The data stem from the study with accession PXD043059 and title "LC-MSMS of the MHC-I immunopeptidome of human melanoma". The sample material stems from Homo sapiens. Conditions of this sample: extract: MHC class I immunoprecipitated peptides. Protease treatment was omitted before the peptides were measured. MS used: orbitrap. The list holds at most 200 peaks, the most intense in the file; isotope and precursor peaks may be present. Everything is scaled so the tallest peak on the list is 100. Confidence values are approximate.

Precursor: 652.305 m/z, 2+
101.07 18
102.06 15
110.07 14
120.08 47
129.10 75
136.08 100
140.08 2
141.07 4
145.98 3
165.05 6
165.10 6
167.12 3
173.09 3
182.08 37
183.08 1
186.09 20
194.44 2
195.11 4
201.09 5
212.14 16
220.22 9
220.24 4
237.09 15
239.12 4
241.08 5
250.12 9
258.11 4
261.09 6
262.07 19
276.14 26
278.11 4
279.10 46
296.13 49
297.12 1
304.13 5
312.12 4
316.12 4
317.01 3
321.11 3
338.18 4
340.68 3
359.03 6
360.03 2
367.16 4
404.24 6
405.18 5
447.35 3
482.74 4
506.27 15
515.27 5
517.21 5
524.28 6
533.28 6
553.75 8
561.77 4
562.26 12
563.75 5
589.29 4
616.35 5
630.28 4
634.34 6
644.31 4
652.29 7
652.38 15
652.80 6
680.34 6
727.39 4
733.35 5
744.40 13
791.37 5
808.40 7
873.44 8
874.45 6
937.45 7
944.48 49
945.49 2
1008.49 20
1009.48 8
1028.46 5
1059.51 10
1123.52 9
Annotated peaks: imm Y 136.08 | b8-CH4SO 944.48 | y2 296.13 | imm F 120.08 | y2-NH3 279.10 | y1 182.08 | b2 276.14 | internal AN 186.09 | b8 1008.49 | imm Q 101.07 | b2-CH4SO 212.14 | imm E 102.06 | b6-CH4SO 744.40 | b6 808.40 | b7 937.45 | b3 404.24 | b4 533.28 | b5 680.34 | y8 1028.46 | internal M(+15.99)KE 405.18 | b4-H2O 515.27 | b5-CH4SO 616.35 | b6-NH3 791.37 | internal EA 201.09 | y2-H2O 278.11 | b9^2 561.77 | y3 367.16 | internal QE 258.11 | b5^2 340.68 | internal EA-CO 173.09 | b8-CH4SO M+1 945.49 | internal EA-H2O 183.08
Interpretation: KM(+15.99)KEFQEANY - 99%
Mods: oxidation on M2
Elemental formula: C57H86N14O19S
Matched intensity: 59%
Bonds covered: 8 of 9
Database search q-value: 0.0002
Species: Homo sapiens
Precursor neutral mass: 1302.595 Da
Order not shown by the fragments: K1-M2